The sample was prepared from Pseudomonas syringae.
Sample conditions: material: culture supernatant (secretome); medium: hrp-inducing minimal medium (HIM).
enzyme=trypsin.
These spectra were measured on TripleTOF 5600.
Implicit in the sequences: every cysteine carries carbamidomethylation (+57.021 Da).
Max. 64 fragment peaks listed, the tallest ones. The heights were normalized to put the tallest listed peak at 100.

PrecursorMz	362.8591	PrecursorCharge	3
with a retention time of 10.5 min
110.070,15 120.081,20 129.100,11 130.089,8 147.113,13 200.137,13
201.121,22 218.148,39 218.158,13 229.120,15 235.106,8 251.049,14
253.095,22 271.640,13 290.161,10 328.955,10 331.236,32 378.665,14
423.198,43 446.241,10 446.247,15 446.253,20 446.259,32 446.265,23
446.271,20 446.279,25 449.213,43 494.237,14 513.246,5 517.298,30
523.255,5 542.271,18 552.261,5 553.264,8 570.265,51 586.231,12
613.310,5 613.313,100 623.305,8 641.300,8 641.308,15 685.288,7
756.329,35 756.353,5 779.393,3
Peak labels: 147.113 y1, 218.148 y2, 331.236 y3, 446.259 y4, 517.298 y5, 779.393 y7, 423.198 b4, 570.265 b5, 641.308 b6, 756.329 b7, 378.665 b7 2+, 200.137 y2-H2O, 201.121 y2-NH3, 290.161 b3-H2O, 552.261 b5-H2O, 542.271 a5, 613.310 a6, 253.095 int. HD, 513.246 int. LHDF, 110.070 imm H, 120.081 imm F
Likeliest peptide: GLHDFADIAK (confidence 0.99)
Modifications: none; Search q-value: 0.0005; Stretches of unproven order: G1-H3